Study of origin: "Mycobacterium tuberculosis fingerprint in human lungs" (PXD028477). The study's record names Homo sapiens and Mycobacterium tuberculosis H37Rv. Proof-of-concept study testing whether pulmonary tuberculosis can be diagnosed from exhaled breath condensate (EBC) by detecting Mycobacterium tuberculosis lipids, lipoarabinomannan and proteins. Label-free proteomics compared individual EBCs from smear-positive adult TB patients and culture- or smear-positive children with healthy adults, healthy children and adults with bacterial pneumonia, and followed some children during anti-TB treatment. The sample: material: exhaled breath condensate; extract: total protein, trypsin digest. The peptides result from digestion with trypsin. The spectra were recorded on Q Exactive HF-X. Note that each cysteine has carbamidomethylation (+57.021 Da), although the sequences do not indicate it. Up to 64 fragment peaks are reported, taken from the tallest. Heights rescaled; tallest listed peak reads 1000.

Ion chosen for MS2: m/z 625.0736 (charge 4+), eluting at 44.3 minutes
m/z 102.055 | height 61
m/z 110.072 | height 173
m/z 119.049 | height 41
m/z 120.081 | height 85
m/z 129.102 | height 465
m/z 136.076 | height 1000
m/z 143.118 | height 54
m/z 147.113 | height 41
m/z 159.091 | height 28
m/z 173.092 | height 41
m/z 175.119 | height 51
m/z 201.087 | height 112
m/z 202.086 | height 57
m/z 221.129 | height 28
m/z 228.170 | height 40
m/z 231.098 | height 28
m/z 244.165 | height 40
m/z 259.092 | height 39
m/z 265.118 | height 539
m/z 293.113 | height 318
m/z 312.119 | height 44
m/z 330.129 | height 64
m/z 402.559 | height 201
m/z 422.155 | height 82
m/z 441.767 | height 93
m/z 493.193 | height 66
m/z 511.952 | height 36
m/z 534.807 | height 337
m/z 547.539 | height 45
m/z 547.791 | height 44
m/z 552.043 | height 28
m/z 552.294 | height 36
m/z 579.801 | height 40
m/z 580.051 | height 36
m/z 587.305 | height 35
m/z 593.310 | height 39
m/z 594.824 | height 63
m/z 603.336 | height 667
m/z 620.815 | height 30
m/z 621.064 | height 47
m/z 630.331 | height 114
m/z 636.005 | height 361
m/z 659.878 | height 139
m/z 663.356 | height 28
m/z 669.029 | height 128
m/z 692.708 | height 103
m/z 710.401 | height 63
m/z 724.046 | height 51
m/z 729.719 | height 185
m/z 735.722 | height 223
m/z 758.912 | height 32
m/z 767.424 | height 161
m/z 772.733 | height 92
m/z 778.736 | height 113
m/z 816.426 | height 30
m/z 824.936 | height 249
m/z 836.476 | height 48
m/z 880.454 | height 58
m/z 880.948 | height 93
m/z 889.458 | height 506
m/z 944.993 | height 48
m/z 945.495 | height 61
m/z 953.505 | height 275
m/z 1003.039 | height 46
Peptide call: YEEAVKEDNTIHWTRPQKPR, probability 0.99
Mods: none | Formula: C110H169N33O34 | Calculated monoisotopic mass: 2496.2510 Da | Mass error: +5.7 ppm | Intensity explained: 82% | Bonds covered: 14 of 19 | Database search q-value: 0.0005 | Source protein: Alpha-2-macroglobulin (A2M, Q7SIH1) | Species: Bos taurus
Assignments: 102.055 = imm(E) | 110.072 = imm(H) | 136.076 = imm(Y) | 159.091 = imm(W) | 173.092 = internal EA-28 | 175.119 = y1 | 201.087 = internal EA | 228.170 = internal VK | 231.098 = internal EE-28 | 259.092 = internal EE | 265.118 = a2 | 293.113 = b2 | 312.119 = internal EEA-18 | 330.129 = internal EEA | 402.559 = y9^3 | 422.155 = b3 | 441.767 = y7^2 | 493.193 = b4 | 511.952 = y12^3 | 534.807 = y8^2 | 552.043 = y18^4 | 552.294 = y18^4 isotope | 593.310 = y14^3 | 594.824 = y9-17^2 | 603.336 = y9^2 | 620.815 = p-17^4 | 621.064 = p-17^4 isotope | 636.005 = y15^3 | 659.878 = y10^2 | 669.029 = y16^3 | 692.708 = y17^3 | 710.401 = y11^2 | 735.722 = y18^3 | 758.912 = y12-17^2 | 767.424 = y12^2 | 778.736 = y19^3 | 816.426 = y13-17^2 | 824.936 = y13^2 | 880.454 = y14-18^2 | 880.948 = y14-17^2 | 889.458 = y14^2 | 944.993 = y15-17^2 | 945.495 = y15-17^2 isotope | 953.505 = y15^2 | 1003.039 = y16^2